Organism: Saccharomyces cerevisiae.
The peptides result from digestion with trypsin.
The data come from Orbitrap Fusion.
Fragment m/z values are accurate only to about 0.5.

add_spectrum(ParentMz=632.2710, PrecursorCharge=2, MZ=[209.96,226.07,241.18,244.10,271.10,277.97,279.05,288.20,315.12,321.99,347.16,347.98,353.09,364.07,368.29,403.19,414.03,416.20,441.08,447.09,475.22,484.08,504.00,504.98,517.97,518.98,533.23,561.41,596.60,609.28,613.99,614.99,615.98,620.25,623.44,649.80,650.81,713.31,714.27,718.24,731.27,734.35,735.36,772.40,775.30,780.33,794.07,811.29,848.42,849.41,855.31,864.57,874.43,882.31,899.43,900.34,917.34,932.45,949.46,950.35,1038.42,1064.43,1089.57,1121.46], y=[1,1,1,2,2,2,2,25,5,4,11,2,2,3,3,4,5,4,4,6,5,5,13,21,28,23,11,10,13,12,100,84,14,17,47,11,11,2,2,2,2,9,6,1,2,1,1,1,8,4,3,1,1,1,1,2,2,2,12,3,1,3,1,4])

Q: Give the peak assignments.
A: {"347.16": "y2 +D[+57.0215]R", "533.23": "y3 +W", "620.25": "y4 +S", "734.35": "y5 +N", "848.42": "y6 +N", "949.46": "y7 +T", "475.22": "y7++", "1064.43": "y8 +D", "1121.46": "y9 +G", "561.41": "y9++", "596.60": "y10++ +A", "315.12": "b4", "416.20": "b5 +T", "731.27": "b8 +NNS", "917.34": "b9 +W", "713.31": "b8-H2O", "714.27": "b8-NH3", "623.44": "p-H2O++", "849.41": "y6 isotope", "950.35": "y7 isotope"}

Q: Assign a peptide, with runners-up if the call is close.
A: AAGDTNNSWD[+57.0215]R [0.90]

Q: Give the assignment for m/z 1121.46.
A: m/z 1121.46 is labelled y9, which refers to the last 9 residues (GDTNNSWDR), charge 1+.

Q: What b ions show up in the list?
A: b4, b5, b8 and b9.

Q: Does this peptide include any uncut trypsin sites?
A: No, none.

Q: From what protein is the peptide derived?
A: Hydroxyacylglutathione hydrolase, cytoplasmic isozyme (GLO2, Q05584), residues 250 to 260.